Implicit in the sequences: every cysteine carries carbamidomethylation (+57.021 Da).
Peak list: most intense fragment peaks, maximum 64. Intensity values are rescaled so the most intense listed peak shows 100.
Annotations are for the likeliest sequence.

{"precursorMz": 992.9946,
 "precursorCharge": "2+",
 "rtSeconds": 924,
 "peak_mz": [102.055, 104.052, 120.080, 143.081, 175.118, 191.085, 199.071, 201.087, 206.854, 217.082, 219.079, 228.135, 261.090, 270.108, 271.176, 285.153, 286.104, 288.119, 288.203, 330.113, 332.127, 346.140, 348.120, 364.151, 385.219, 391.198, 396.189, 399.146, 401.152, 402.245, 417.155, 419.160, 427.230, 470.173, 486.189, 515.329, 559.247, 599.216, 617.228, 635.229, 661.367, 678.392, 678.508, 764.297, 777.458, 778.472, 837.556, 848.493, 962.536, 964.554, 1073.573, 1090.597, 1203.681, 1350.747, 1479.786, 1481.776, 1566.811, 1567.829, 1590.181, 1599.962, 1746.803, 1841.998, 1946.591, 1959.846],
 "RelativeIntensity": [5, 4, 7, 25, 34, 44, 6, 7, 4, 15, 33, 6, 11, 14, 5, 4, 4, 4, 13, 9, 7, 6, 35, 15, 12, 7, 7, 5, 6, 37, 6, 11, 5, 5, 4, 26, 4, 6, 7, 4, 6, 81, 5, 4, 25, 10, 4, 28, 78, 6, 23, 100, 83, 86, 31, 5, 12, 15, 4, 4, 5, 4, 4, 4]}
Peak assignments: 175.118 (y1 +R) | 288.203 (y2 +L) | 402.245 (y3 +N) | 515.329 (y4 +I) | 678.392 (y5 +Y) | 777.458 (y6 +V) | 848.493 (y7 +A) | 962.536 (y8 +N) | 1090.597 (y9 +Q) | 1203.681 (y10 +L) | 1350.747 (y11 +F) | 1479.786 (y12 +E) | 1566.811 (y13 +S) | 219.079 (b2 +SM) | 348.120 (b3 +E) | 419.160 (b4 +A) | 635.229 (b6 +SE) | 271.176 (y2-NH3) | 385.219 (y3-NH3) | 661.367 (y5-NH3) | 1073.573 (y9-NH3) | 330.113 (b3-H2O) | 401.152 (b4-H2O) | 617.228 (b6-H2O) | 764.297 (b7-H2O) | 191.085 (a2) | 199.071 (int(SE-H2O)) | 201.087 (int(EA)) | 217.082 (int(SE)) | 228.135 (int(IN)) | 261.090 (int(ME)) | 270.108 (int(EAS-H2O)) | 285.153 (int(NAV)) | 288.119 (int(EAS)) | 332.127 (int(MEA)) | 346.140 (int(SEF-H2O)) | 364.151 (int(SEF)) | 391.198 (int(YIN)) | 427.230 (int(LQNA)) | 102.055 (immonium E) | 104.052 (immonium M) | 120.080 (immonium F)
Sequence: SMEASEFLQNAVYINLR, secure
Modifications: none
Calculated mass: 1983.9724 Da
Precursor mass error: +1.1 ppm
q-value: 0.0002
Observed mass: 1983.975 Da

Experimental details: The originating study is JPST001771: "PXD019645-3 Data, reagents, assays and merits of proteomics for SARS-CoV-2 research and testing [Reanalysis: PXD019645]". Recorded for this sample: material: cells. The enzyme used for digestion was trypsin. Measured on Orbitrap Fusion Lumos.